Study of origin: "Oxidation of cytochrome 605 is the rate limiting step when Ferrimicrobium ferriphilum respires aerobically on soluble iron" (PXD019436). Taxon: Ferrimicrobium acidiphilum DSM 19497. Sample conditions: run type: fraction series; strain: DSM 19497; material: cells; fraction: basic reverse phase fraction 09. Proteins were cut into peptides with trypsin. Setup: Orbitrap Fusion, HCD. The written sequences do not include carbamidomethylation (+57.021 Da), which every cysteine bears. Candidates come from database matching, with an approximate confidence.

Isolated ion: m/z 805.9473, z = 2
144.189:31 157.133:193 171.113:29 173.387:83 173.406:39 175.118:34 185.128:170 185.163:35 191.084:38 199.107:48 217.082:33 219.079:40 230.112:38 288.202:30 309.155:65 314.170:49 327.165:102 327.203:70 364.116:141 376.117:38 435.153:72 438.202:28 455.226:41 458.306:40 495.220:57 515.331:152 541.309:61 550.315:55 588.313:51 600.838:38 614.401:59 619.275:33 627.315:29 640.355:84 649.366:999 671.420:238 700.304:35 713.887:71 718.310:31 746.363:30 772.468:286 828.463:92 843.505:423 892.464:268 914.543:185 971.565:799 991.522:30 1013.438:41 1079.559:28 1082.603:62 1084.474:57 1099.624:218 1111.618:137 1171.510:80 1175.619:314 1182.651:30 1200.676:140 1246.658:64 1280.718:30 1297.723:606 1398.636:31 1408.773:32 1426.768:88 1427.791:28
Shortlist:
* AIEPTQGAATGVGGILR - very strong
Elemental formula: C69H119N21O23 | Theoretical neutral mass: 1609.8788 Da | Precursor error: +0.8 ppm | Explained intensity: 73% | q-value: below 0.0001 | Taxon: Ferrimicrobium acidiphilum | Cleavage: one end was not made by the enzyme | Stretches of unproven order: A1-I2, G14-I15
Peak labels: y1 = 175.118, y2 = 288.202, y4 = 458.306, y5 = 515.331, y6 = 614.401, y7 = 671.420, y8 = 772.468, y9 = 843.505, y10 = 914.543, y11 = 971.565, y12 = 1099.624, y12++ = 550.315, y13 = 1200.676, y13++ = 600.838, y14 = 1297.723, y14++ = 649.366, y15 = 1426.768, y15++ = 713.887, b2 = 185.128, b3 = 314.170, y12-NH3 = 1082.603, y12-H2O++ = 541.309, y13-H2O = 1182.651, y14-H2O++ = 640.355, a2 = 157.133, GI internal = 171.113, PT internal = 199.107, TQ internal = 230.112, PTQ-H2O internal = 309.155, PTQ internal = 327.165, VGGI internal = 327.203, PTQGA internal = 455.226